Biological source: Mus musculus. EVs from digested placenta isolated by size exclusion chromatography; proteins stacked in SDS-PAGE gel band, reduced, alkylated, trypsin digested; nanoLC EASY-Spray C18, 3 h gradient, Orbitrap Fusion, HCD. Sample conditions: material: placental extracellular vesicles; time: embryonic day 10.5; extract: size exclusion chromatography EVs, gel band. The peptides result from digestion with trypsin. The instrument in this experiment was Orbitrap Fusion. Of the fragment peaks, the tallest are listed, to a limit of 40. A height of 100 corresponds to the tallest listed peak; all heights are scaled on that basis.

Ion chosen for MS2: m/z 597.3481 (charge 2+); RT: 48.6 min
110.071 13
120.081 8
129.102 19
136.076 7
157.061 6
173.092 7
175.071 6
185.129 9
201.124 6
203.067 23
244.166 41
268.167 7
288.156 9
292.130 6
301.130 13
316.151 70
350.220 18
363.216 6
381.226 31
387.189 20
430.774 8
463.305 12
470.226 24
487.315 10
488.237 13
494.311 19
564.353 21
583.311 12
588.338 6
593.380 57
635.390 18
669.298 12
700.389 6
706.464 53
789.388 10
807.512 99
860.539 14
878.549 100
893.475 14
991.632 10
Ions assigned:
- 244.17: y2
- 381.23: y3
- 494.31: y4
- 593.38: y5
- 706.46: y6
- 807.51: y7
- 878.55: y8
- 991.63: y9
- 203.07: b2
- 316.15: b3
- 387.19: b4
- 488.24: b5
- 700.39: b7
- 129.10: y1-H2O
- 363.22: y3-H2O
- 860.54: y8-H2O
- 430.77: y8-H2O^2
- 487.32: y9-H2O^2
- 470.23: b5-H2O
- 583.31: b6-H2O
- 175.07: a2
- 288.16: a3
- 173.09: AT internal
- 185.13: IA internal
- 350.22: VIH internal
- 463.31: IVIH internal
- 110.07: immonium H
Peptide candidates:
- SDIATIVIHPK (confidence 0.99)
Modifications: none
Molecular formula: C54H92N14O16
Matched intensity: 84%
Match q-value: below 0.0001
Source protein: Serine protease HTRA3 (Htra3, Q9D236)
Taxon: Mus musculus
Precursor neutral mass: 1192.682 Da
Order not shown by the fragments: S1-D2, P10-K11